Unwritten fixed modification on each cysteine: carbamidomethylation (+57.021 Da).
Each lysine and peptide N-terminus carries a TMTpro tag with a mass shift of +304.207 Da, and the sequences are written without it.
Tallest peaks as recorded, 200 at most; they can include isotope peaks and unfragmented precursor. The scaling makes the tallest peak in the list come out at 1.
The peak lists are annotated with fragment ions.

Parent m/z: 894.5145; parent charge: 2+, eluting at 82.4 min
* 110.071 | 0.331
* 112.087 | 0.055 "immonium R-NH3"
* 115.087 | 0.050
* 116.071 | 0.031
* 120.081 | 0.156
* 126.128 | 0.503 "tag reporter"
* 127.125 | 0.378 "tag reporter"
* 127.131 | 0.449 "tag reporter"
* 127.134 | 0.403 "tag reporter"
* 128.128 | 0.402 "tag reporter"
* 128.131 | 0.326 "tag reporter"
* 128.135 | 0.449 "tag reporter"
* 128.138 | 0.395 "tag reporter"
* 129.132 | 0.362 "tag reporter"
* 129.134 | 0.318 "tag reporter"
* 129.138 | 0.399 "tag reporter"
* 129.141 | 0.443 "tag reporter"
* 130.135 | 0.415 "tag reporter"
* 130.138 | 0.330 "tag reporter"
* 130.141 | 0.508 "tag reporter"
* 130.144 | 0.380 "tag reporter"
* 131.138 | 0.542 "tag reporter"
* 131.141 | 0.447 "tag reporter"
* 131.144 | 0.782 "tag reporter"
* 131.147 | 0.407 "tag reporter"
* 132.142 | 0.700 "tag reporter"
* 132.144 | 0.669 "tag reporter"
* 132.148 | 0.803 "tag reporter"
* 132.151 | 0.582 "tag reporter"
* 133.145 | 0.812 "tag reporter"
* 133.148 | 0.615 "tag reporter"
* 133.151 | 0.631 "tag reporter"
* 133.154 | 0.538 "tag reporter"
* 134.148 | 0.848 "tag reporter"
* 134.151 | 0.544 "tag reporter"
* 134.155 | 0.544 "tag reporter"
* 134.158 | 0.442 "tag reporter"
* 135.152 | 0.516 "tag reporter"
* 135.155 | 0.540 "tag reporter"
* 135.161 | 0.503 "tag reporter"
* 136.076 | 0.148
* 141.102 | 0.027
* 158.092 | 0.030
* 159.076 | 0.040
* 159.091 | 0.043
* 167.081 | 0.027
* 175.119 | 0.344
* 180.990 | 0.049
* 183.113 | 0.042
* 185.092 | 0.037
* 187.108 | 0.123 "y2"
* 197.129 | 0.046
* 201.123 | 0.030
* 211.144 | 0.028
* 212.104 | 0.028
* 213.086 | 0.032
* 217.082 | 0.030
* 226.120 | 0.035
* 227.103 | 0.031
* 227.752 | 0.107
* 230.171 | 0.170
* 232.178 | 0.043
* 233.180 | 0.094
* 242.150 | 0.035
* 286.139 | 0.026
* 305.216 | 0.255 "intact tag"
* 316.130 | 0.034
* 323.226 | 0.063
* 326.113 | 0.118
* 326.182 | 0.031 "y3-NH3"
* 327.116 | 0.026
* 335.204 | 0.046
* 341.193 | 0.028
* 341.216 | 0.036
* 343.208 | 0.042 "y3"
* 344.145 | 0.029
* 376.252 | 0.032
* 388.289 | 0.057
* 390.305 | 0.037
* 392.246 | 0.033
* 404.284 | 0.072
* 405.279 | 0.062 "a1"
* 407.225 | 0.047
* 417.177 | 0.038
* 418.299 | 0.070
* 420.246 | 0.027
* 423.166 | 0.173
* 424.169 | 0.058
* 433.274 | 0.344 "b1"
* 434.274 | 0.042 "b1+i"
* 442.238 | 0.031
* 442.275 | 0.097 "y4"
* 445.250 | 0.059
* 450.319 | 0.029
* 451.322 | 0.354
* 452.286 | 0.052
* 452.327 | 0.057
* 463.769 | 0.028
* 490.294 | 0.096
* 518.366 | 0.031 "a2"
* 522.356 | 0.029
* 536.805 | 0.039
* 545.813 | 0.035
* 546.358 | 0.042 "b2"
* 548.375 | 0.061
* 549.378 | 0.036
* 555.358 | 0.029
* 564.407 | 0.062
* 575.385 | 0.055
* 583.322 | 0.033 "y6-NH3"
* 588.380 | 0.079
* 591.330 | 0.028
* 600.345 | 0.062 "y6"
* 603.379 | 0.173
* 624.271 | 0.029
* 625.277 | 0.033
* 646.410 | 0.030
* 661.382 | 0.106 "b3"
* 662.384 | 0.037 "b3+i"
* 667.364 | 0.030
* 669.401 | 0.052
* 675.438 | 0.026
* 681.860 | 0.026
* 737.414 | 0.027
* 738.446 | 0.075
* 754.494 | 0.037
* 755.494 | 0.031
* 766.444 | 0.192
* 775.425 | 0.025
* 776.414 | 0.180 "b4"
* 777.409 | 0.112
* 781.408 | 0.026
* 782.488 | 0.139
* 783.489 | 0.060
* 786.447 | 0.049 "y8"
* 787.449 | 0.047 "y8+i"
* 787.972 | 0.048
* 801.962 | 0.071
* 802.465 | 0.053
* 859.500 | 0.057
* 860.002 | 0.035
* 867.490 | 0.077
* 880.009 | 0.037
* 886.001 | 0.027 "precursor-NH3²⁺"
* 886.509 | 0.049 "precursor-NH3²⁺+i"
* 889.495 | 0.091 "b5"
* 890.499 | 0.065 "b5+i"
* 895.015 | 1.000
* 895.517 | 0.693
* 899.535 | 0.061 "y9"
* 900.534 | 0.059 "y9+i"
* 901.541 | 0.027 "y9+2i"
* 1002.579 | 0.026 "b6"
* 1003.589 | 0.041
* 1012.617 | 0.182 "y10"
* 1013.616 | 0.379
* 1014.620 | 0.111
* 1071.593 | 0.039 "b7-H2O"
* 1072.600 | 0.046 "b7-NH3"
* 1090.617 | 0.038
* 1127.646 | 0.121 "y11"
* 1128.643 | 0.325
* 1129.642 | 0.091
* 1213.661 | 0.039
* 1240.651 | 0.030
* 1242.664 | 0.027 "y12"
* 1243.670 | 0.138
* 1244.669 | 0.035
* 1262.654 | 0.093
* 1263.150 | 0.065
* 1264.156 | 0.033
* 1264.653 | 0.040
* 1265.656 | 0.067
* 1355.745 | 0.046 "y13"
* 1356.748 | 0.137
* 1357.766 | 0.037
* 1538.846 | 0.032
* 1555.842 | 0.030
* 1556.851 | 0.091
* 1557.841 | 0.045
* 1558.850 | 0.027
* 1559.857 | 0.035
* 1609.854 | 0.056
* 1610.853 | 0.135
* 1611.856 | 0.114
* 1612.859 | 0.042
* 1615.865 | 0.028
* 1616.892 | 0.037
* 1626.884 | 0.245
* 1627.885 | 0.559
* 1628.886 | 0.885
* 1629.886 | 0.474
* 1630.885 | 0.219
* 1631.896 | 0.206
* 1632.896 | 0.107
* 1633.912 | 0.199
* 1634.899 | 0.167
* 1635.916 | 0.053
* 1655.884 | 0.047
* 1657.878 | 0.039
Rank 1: QIDDILSVASVRPA
Confidence: high
PTMs: only the fixed ones | Formula: C72[13C]7H135N19[15N]2O25 | Matched intensity: 61% | Backbone bonds with an ion: 10 of 13 | Source protein: Aldo-keto reductase family 1 member A1 (AKR1A1, P14550) | Taxon: Homo sapiens | Observed mass: 1787.014 Da | Order not fixed by the main ion series: S7-V8, A9-S10, P13-A14

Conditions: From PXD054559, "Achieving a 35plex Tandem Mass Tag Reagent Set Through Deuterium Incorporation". Organism: Homo sapiens. Experimental condition: material: cells. The protease here was trypsin. Precursors were fragmented using HCD.